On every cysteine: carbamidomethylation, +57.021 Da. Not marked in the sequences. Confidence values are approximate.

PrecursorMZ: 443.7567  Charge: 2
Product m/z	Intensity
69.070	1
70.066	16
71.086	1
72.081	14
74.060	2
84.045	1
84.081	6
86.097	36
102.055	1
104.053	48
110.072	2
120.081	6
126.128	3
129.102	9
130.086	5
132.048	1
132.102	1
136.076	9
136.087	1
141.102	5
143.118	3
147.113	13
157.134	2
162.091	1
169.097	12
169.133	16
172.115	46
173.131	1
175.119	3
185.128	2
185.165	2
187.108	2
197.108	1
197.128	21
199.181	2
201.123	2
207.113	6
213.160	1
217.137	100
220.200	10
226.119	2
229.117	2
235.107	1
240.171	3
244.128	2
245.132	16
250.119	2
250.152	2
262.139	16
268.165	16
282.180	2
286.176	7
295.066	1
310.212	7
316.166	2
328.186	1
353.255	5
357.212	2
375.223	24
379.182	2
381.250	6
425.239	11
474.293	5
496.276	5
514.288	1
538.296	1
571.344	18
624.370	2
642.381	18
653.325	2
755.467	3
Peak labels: 147.113 is y1, 262.139 is y2, 375.223 is y3, 642.381 is y6, 755.467 is y7, 245.132 is b2, 129.102 is y1-H2O, 130.086 is y1-NH3, 244.128 is y2-H2O, 357.212 is y3-H2O, 624.370 is y6-H2O, 217.137 is a2, 201.123 is int(ID-CO), 229.117 is int(ID), 268.165 is int(IGP), 381.250 is int(IGPI), 70.066 is immonium P, 84.081 is immonium K-NH3, 86.097 is immonium L/I, 104.053 is immonium M
Proposed sequence: MIGPIIDK
How sure: 95%
Mass error: -0.6 ppm
Explained intensity: 57%
Bonds covered: 5 of 7
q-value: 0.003
Neutral mass: 885.499 Da

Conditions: The digest was prepared with trypsin. Instrument: Q Exactive HF (fragmentation by HCD).